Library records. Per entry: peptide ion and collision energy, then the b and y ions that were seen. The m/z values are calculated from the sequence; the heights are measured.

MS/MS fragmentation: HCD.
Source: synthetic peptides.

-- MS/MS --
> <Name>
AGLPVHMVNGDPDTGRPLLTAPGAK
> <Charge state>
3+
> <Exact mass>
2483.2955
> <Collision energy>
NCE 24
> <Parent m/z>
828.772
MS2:
147.113(61) y1|372.224(150) y4|438.271(55) b5|575.330(77) b6|591.354(207) y12++|697.394(999) y14++|706.370(89) b7|783.418(56) y16++|840.439(103) y17++|889.973(126) y18++|
955.494(160) y19++|976.503(35) b10|1024.023(108) y20++|1057.047(117) b21++|1091.530(340) b11|1122.084(48) y22++|1169.602(34) b24++|1303.610(57) b13

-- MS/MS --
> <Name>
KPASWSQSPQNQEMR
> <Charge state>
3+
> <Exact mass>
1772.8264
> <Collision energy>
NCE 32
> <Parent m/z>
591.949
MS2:
175.119(175) y1|226.155(45) b2|306.159(238) y2|393.201(45) b7++|435.202(160) y3|436.717(44) b8++|451.711(837) y7++|495.227(83) y8++|563.261(227) y4|570.303(157) b5|
606.294(39) b11++|657.336(217) b6|677.304(738) y5|785.394(340) b7|805.362(323) y6|872.426(452) b8|902.415(999) y7|989.447(233) y8

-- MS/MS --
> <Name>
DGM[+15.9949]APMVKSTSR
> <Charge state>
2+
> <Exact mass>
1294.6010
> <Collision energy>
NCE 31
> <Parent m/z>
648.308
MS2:
175.119(110) y1|320.091(481) b3|391.128(84) b4|450.231(162) y4|453.247(627) y8++|488.181(41) b5|488.766(163) y9++|562.284(60) y10++|578.326(199) y5|590.794(274) y11++|
619.221(38) b6|677.394(128) y6|808.435(92) y7|905.487(999) y8|976.524(187) y9

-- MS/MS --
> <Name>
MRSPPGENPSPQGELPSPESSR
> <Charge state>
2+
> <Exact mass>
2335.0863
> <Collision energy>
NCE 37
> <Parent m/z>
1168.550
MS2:
175.119(441) y1|288.149(786) b2|349.183(457) y3|375.181(999) b3|755.350(716) b7|759.363(779) y7|869.393(553) b8|872.447(794) y8|981.464(533) y19++|1283.623(522) y12|
1467.707(641) y14|1961.920(552) y19

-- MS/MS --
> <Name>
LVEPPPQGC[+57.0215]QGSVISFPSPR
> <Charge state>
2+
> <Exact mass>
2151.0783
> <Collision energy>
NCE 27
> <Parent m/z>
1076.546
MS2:
175.119(7) y1|213.160(41) b2|272.172(11) y2|342.202(12) b3|359.204(6) y3|439.255(6) b4|456.257(68) y4|536.308(13) b5|603.325(25) y5|690.357(38) y6|
803.441(23) y7|808.896(47) y15++|857.422(151) y16++|905.949(999) y17++|970.470(33) y18++|1046.563(19) y10|1174.621(13) y11|1334.652(9) y12|1391.674(27) y13|1616.785(32) y15|
1713.838(16) y16

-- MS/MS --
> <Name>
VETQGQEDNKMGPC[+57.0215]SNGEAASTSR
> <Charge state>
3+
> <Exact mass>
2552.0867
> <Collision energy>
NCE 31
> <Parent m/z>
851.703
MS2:
175.119(64) y1|229.118(711) b2|262.151(49) y2|330.166(152) b3|363.199(65) y3|450.231(158) y4|458.225(31) b4|515.246(44) b5|521.268(270) y5|592.305(346) y6|
618.767(319) y12++|643.305(30) b6|647.278(139) y13++|712.798(66) y14++|721.348(125) y7|772.347(27) b7|776.846(179) y15++|778.369(327) y8|833.867(288) y16++|887.374(37) b8|
891.381(262) y17++|892.412(299) y9|955.902(314) y18++|979.444(291) y10|1019.931(143) y19++|1048.442(999) y20++|1112.471(89) y21++|1139.475(73) y11|1162.995(295) y22++|1236.527(171) y12|
1260.552(48) b11|1293.549(421) y13|1317.574(35) b12|1424.589(159) y14

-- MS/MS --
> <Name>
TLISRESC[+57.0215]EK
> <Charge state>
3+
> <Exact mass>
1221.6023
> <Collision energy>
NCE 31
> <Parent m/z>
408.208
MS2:
147.113(143) y1|215.139(87) b2|276.155(17) y2|448.201(210) y7++|504.743(999) y8++|523.218(19) y4|561.285(229) y9++|895.394(39) y7

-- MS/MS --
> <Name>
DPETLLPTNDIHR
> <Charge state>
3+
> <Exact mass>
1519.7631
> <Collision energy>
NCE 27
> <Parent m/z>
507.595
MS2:
175.119(90) y1|213.087(238) b2|213.135(38) y3++|270.648(16) y4++|312.178(107) y2|327.670(58) y5++|342.130(157) b3|378.193(31) y6++|425.262(100) y3|426.720(999) y7++|
443.177(107) b4|483.262(326) y8++|539.804(50) y9++|540.289(119) y4|556.261(132) b5|590.328(69) y10++|654.332(250) y5|654.849(49) y11++|669.345(193) b6|673.833(13) b12++|
703.375(29) y12++|755.379(162) y6|852.432(633) y7|965.516(45) y8

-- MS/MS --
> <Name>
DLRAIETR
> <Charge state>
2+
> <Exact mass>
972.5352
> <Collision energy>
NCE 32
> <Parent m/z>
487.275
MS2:
175.119(73) y1|229.118(20) b2|276.167(389) y2|373.219(21) y6++|385.219(25) b3|405.209(27) y3|429.761(999) y7++|456.257(20) b4|518.293(31) y4|569.341(38) b5|
589.330(109) y5|698.383(252) b6|799.431(27) b7